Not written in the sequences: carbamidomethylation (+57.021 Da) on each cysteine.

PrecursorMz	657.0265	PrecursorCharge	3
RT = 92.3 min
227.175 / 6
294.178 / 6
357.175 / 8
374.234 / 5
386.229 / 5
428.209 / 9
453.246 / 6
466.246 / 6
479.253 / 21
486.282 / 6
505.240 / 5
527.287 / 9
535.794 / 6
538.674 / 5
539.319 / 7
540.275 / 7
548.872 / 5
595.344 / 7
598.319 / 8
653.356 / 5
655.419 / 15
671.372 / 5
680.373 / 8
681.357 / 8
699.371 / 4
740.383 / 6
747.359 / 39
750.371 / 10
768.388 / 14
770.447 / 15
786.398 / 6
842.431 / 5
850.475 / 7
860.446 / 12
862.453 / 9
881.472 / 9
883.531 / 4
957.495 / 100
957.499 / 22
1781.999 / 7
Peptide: DIQAVATSLLPLTEDNLR
Conf.: 99%
Theoretical neutral mass: 1968.0528 Da
Share of listed intensity explained: 43%
Backbone bonds with an ion: 10 of 17
Protein: Shiftless antiviral inhibitor of ribosomal frameshifting protein homolog (SHFL, Q32L09)
Protein positions: 76-93
Organism: Bos taurus
Precursor neutral mass: 1968.058 Da
Residues whose order the peaks leave open: D1-Q3, T13-R18
Annotated peaks: y6+ (747.359), y7+ (860.446), y8+ (957.499), y8++ (479.253), y9++ (535.794), b3+ (357.175), b4+ (428.209), b5+ (527.287), b6+ (598.319), b7+ (699.371), b8+ (786.398), y7-H2O+ (842.431), b7-H2O+ (681.357), b8-H2O+ (768.388), b9-H2O+ (881.472), a7+ (671.372), internal LL (227.175)

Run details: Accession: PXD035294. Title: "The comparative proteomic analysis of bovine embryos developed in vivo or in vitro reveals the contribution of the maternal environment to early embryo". This sample is of Bos taurus origin. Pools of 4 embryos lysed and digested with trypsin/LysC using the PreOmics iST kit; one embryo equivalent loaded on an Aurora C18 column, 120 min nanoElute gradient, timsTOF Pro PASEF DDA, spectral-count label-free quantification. Recorded for this sample: material: pool of 4 embryos; time: 4-6 cell stage. Digest: trypsin. Note that the instrument was timsTOF.